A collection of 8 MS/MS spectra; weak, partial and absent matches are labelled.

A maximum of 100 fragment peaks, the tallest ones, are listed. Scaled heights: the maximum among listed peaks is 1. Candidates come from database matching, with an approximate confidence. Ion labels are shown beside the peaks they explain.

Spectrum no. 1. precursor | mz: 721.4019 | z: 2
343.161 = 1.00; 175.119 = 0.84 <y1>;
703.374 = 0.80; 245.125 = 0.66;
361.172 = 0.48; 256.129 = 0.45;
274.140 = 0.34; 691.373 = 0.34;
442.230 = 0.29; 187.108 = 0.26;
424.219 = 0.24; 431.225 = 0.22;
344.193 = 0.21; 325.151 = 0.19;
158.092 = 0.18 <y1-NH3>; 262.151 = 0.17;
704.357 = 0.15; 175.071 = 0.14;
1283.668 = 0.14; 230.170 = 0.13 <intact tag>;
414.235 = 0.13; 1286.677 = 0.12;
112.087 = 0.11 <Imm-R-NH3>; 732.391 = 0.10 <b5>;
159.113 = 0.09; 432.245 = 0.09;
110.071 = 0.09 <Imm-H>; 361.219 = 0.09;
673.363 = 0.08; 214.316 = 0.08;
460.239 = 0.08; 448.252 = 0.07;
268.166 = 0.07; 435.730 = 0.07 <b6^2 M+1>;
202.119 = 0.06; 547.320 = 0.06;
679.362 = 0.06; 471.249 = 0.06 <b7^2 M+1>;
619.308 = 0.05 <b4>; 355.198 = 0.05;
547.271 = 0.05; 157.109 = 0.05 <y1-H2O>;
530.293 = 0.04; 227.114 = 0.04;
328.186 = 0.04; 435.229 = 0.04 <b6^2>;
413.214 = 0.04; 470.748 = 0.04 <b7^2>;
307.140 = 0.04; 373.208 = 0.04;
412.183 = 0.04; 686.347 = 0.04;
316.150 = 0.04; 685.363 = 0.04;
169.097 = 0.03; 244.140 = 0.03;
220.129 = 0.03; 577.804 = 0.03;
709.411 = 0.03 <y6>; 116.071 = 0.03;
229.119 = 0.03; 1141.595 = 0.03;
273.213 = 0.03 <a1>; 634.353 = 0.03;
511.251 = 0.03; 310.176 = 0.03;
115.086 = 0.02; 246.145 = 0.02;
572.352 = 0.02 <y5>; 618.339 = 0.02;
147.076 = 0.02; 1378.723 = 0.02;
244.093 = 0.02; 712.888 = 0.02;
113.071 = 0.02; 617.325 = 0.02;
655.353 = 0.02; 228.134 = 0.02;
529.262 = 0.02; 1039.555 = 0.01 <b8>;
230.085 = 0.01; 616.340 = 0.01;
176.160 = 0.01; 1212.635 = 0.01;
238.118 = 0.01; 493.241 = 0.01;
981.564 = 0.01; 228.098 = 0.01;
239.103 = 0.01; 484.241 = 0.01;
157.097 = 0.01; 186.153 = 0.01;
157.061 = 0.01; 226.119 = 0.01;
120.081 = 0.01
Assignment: [TMT6plex]-AC[Carbamidomethyl]SAIHAVNLR picked at isotope +1 0.45; or something else 0.55
Measured neutral mass: 1440.789 Da (M+1 peak)

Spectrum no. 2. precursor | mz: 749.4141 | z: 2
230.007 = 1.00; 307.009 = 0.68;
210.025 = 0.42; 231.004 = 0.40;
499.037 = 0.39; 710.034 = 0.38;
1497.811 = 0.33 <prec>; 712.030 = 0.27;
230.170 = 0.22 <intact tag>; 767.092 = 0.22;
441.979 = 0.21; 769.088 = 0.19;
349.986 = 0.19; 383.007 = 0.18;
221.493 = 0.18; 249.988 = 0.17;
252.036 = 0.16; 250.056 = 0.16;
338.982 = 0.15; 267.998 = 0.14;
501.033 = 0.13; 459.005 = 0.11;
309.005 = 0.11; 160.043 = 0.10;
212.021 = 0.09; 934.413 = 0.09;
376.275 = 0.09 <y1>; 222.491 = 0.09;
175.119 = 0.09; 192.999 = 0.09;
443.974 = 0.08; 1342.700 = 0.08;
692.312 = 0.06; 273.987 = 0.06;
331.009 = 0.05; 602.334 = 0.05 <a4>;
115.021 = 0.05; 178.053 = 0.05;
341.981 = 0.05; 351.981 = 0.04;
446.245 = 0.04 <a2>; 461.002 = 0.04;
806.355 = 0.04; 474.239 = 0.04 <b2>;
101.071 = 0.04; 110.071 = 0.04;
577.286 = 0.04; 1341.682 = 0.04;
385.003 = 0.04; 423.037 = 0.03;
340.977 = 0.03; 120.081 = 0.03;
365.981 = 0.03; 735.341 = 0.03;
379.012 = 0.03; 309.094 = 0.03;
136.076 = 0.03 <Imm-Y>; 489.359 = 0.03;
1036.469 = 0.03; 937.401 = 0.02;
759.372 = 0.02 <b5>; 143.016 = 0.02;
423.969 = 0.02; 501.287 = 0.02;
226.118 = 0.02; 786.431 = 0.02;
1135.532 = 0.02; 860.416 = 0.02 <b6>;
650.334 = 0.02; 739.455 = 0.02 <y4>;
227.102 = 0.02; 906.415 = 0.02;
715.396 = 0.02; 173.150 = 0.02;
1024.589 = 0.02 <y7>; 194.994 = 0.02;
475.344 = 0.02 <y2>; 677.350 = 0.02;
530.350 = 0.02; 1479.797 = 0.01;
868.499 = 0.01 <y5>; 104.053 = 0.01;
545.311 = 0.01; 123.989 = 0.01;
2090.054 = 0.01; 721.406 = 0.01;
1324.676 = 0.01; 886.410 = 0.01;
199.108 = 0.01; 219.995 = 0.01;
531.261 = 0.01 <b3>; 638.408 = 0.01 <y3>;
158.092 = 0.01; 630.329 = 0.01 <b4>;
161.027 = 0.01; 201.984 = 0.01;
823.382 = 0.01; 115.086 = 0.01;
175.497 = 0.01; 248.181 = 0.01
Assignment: [TMT6plex]-EDGVETYVK[TMT6plex] 0.85; or something else 0.15
Formula: C61[13C]8H110N12[15N]2O22; Calculated mass: 1496.8128 Da; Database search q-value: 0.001; From protein: EMILIN-1 (EMILIN1, Q9Y6C2); Residues: 73-81; Measured neutral mass: 1496.814 Da

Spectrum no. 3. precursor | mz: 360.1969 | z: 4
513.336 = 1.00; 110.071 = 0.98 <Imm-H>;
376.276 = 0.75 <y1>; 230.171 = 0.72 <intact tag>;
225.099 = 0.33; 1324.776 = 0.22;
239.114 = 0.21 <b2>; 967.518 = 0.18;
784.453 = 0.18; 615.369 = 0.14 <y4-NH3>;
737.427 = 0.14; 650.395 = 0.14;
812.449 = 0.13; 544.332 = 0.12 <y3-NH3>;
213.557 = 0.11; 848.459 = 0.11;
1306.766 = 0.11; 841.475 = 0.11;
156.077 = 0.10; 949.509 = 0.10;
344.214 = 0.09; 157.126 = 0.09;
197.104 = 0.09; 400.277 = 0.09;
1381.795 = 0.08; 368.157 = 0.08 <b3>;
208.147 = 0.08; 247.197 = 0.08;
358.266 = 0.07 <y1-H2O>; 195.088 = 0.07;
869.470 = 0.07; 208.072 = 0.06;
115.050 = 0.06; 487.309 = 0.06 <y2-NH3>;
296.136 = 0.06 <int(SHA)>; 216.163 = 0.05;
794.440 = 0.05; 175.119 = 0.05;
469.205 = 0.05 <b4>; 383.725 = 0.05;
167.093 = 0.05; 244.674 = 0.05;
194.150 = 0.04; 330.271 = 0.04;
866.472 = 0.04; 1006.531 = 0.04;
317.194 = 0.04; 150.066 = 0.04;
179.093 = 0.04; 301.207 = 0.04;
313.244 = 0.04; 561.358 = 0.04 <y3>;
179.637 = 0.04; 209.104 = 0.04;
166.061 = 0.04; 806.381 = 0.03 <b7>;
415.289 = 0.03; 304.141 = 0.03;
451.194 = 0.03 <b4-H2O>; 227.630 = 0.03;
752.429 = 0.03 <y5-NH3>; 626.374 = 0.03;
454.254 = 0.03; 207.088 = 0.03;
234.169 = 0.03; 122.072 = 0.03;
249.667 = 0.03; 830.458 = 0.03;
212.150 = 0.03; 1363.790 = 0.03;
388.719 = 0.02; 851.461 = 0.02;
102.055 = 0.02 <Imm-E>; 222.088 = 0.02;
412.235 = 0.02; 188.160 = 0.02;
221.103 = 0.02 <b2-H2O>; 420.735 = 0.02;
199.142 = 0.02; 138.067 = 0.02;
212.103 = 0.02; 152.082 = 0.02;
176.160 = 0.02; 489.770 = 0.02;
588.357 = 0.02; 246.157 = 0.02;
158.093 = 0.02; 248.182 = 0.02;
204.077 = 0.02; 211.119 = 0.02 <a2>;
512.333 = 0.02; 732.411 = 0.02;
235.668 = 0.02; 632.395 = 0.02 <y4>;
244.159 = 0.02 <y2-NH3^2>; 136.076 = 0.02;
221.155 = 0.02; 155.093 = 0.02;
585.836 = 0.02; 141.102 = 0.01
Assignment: THETLSHAGQK[TMT6plex] 0.99
Formula: C58[13C]4H101N18[15N]O20; Calculated mass: 1436.7575 Da; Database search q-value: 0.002; From protein: Tumor protein D53 (TPD52L1, Q16890); Residues: 99-109; Measured neutral mass: 1436.758 Da

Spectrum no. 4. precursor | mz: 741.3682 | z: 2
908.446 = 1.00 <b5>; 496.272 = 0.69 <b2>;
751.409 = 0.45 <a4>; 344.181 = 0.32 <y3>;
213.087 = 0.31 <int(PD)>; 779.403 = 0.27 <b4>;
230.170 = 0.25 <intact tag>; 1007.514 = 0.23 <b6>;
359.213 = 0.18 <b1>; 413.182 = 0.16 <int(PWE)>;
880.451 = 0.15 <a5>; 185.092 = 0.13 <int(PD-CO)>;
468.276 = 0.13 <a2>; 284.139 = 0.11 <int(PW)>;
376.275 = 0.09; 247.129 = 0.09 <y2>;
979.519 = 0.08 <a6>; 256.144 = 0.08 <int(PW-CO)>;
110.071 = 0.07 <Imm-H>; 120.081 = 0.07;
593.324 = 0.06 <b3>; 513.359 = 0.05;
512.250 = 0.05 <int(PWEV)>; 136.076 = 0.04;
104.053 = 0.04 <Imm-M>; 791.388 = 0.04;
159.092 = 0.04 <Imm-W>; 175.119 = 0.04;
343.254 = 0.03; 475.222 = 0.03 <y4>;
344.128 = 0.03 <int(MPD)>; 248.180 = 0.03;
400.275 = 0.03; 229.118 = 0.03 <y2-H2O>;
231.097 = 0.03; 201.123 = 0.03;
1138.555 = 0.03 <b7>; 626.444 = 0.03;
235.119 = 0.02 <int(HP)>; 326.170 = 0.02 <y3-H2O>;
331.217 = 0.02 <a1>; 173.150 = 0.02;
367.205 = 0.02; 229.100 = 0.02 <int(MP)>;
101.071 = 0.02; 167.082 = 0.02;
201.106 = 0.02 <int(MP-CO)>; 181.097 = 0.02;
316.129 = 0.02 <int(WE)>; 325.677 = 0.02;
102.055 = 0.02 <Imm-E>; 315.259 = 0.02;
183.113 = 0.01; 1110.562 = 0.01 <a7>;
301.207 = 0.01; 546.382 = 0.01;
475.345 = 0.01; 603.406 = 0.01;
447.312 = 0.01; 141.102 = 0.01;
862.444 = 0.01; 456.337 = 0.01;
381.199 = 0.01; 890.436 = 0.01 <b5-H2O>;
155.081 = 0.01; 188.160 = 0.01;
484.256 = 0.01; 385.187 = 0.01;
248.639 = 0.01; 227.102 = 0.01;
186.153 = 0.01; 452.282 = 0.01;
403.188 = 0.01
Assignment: [TMT6plex]-EHPWEVMPDL 0.99
Formula: C65[13C]4H101N14[15N]O19S; Calculated mass: 1480.7223 Da; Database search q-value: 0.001; Measured neutral mass: 1480.722 Da

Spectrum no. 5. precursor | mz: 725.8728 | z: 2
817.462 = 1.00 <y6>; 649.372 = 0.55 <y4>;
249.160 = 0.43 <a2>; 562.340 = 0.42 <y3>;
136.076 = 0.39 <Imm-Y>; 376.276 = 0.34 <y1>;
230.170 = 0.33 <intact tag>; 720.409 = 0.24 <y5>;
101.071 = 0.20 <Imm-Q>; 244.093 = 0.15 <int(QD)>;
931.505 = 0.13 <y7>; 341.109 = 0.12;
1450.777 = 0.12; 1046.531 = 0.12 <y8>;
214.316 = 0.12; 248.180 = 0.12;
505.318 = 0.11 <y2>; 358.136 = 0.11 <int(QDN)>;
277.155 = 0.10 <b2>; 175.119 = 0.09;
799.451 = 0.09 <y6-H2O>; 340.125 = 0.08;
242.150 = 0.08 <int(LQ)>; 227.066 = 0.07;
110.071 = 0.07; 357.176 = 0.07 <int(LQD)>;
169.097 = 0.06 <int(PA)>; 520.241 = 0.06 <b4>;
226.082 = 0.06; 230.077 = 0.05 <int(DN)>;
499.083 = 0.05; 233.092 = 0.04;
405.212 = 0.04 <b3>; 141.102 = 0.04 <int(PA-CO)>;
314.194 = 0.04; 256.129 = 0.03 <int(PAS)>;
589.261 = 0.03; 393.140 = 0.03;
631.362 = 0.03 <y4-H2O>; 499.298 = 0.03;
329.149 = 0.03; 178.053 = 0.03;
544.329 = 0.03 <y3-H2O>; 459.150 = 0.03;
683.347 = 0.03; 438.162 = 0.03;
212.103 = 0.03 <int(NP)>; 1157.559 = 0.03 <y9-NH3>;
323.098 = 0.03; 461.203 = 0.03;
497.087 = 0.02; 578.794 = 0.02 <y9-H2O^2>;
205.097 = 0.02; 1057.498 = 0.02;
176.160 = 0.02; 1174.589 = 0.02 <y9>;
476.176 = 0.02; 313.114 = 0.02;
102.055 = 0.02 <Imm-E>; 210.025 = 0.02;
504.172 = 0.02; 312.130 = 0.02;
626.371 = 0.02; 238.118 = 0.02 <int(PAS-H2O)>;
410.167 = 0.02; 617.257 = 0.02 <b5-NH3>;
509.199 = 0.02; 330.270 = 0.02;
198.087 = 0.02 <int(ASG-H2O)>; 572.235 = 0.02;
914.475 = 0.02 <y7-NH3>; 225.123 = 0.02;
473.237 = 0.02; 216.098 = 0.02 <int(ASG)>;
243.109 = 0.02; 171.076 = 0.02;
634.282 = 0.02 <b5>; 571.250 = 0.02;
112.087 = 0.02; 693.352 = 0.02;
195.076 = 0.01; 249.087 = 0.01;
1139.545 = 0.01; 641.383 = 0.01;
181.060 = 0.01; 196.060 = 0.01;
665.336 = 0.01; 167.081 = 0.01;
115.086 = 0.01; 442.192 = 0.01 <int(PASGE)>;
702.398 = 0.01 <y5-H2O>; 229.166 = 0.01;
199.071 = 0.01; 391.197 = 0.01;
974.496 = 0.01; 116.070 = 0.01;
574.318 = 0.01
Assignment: YLQDNPASGEK[TMT6plex] 0.99
Formula: C60[13C]4H100N15[15N]O22; Calculated mass: 1449.7303 Da; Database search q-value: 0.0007; From protein: Lanosterol 14-alpha demethylase (CYP51A1, Q16850); Residues: 432-442; Measured neutral mass: 1449.731 Da

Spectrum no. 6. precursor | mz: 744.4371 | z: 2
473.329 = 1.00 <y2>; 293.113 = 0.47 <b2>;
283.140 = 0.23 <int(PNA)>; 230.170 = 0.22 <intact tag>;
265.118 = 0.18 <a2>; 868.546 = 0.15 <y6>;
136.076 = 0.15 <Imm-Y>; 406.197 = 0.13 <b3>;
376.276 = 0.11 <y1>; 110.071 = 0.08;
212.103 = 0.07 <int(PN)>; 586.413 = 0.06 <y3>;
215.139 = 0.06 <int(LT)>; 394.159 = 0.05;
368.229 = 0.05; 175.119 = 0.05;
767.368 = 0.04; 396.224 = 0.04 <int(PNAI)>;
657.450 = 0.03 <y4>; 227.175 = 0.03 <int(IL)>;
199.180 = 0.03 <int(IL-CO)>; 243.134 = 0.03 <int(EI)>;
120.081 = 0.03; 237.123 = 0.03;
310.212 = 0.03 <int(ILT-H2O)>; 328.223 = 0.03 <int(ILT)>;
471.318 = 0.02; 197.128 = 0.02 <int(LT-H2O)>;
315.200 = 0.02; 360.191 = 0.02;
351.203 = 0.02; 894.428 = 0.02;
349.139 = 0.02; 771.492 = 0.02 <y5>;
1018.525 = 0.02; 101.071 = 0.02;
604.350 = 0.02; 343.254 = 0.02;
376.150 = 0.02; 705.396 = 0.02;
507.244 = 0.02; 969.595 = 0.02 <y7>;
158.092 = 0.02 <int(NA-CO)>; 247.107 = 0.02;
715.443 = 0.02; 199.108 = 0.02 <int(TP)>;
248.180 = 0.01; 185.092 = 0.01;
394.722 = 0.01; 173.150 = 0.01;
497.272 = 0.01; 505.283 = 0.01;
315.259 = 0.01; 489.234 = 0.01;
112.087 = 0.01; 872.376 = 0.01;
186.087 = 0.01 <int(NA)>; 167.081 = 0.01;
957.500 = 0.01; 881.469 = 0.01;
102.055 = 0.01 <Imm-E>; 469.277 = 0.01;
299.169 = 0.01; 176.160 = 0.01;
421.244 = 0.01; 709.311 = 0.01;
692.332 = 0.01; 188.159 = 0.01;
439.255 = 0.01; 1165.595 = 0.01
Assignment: YEILTPNAIPK[TMT6plex] 0.99
Formula: C67[13C]4H115N14[15N]O19; Calculated mass: 1486.8598 Da; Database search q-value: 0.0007; Measured neutral mass: 1486.860 Da

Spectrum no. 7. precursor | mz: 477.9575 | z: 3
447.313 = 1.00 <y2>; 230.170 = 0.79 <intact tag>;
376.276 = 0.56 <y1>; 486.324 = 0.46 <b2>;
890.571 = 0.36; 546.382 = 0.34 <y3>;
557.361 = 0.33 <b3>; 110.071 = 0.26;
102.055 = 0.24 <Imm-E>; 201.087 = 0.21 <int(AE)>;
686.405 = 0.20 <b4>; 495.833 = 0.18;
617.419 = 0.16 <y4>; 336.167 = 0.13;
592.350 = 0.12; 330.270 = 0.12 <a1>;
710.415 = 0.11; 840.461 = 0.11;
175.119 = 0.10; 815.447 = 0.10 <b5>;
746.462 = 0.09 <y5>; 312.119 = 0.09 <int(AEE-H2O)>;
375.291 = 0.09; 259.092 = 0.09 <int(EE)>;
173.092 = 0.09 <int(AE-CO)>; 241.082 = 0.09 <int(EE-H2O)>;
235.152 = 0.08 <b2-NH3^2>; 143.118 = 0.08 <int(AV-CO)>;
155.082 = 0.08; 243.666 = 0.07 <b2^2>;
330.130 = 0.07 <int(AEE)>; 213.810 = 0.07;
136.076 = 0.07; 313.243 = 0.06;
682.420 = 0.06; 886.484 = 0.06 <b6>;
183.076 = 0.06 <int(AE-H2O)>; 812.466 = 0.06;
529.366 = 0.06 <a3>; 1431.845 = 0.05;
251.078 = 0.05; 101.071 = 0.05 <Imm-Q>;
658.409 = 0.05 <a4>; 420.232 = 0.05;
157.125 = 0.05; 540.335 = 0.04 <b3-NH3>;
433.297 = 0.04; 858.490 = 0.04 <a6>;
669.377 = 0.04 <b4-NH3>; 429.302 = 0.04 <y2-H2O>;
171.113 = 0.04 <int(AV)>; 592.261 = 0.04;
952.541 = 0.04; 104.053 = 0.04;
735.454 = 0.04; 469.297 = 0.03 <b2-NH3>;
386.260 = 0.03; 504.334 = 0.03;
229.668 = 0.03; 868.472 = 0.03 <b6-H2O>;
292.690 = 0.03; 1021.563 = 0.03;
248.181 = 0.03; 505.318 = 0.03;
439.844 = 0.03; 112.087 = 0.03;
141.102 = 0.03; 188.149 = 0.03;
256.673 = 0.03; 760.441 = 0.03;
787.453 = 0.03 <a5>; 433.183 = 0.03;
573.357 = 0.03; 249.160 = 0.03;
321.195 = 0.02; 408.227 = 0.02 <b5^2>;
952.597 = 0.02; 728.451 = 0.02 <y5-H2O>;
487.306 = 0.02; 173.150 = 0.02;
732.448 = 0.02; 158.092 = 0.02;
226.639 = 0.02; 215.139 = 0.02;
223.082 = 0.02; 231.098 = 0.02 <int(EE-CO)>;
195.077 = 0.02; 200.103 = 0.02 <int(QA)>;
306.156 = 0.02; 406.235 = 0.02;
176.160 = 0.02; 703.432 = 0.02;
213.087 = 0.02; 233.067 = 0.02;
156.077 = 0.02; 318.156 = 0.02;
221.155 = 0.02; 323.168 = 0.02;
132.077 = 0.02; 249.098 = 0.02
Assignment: K[TMT6plex]QAEEAVAK[TMT6plex] 0.85; or [TMT6plex]-KQAEEAVAK[TMT6plex] 0.10
Formula: C57[13C]8H112N14[15N]2O19; Calculated mass: 1430.8499 Da; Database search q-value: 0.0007; From protein: Envoplakin (EVPL, Q92817); Residues: 1107-1115; Measured neutral mass: 1430.851 Da

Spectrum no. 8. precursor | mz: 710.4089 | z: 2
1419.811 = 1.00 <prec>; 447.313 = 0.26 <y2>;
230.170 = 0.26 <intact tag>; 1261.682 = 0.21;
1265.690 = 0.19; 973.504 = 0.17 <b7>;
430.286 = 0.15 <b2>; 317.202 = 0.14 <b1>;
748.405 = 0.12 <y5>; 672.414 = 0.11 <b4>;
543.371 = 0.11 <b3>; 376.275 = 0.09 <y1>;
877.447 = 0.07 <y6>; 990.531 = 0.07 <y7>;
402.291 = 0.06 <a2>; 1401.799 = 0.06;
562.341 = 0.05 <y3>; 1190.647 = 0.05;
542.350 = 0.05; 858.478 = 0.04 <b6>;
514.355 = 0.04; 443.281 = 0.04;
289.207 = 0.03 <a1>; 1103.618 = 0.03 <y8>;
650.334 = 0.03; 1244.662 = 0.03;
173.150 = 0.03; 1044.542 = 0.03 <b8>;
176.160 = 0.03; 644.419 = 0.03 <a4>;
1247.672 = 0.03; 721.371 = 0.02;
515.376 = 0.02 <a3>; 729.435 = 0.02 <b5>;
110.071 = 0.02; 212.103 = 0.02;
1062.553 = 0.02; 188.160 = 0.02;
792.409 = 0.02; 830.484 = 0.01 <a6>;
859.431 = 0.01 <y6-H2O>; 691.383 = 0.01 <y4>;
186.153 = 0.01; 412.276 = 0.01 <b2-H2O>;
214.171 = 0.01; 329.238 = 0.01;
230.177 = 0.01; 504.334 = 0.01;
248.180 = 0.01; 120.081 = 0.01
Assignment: [TMT6plex]-SLLEGQ[Deamidated]DAK[TMT6plex] 0.99
Formula: C56[13C]8H108N12[15N]2O21; Calculated mass: 1418.8023 Da; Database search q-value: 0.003; Measured neutral mass: 1418.803 Da

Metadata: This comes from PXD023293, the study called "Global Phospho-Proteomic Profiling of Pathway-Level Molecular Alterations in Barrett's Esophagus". The sample originates from Homo sapiens. Pilot study mapping proteome and phosphoproteome changes in Barrett's esophagus lesions versus paired adjacent normal squamous tissue and biopsies from non-Barrett's patients. Two cohorts of ten biopsies each (discovery, deeply fractionated; validation, shallow) were TMT-multiplexed, with phosphopeptide enrichment. Peptides were produced with trypsin as the protease. Spectra from Q Exactive HF-X. Fragment peaks have been charge-reduced to 1+ wherever their charge could be determined.